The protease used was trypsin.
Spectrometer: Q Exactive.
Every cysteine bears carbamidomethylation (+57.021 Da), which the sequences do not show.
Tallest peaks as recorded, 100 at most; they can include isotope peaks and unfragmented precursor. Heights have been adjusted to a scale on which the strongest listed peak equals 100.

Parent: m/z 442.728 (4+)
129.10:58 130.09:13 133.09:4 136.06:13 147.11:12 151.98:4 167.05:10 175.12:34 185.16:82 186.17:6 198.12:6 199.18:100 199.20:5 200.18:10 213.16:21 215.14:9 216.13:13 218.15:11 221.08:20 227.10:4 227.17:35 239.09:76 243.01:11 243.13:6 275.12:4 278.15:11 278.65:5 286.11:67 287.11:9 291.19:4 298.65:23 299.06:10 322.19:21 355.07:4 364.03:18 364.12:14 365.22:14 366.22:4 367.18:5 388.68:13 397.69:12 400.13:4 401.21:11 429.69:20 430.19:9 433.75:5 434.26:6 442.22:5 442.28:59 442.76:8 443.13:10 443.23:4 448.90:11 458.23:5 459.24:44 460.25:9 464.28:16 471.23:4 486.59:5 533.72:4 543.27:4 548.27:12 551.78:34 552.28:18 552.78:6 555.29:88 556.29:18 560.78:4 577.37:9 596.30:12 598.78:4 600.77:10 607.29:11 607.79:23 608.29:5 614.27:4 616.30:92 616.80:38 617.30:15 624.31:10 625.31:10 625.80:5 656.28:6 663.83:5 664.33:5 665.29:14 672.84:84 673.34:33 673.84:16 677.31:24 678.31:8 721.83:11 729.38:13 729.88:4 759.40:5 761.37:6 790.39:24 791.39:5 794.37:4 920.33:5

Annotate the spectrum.
175.12 y1+, 185.16 a2+, 186.17 a2+ isotope, 213.16 b2+, 278.15 y5++, 278.65 y5++ isotope, 401.21 y3+, 458.23 y4+, 471.23 internal EANR, 551.78 y10-H3PO4++, 552.28 y10-H3PO4++ isotope, 552.78 y10-H3PO4++ 2nd isotope, 555.29 y5+, 556.29 y5+ isotope, 600.77 y10++, 616.30 y11-H3PO4++, 616.80 y11-H3PO4++ isotope, 617.30 y11-H3PO4++ 2nd isotope, 624.31 y6-H3PO4+, 656.28 y11-H2O++, 665.29 y11++, 672.84 y12-H3PO4++, 673.34 y12-H3PO4++ isotope, 673.84 y12-H3PO4++ 2nd isotope, 721.83 y12++, 729.38 y13-H3PO4++, 729.88 y13-H3PO4++ isotope, 761.37 y7-H3PO4+

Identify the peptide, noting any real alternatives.
VLLLEANRHS[Phospho]PGPER
Probability correct: 99%

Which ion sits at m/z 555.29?
m/z 555.29 represents y5+, namely the last 5 residues (PGPER), charge 1+.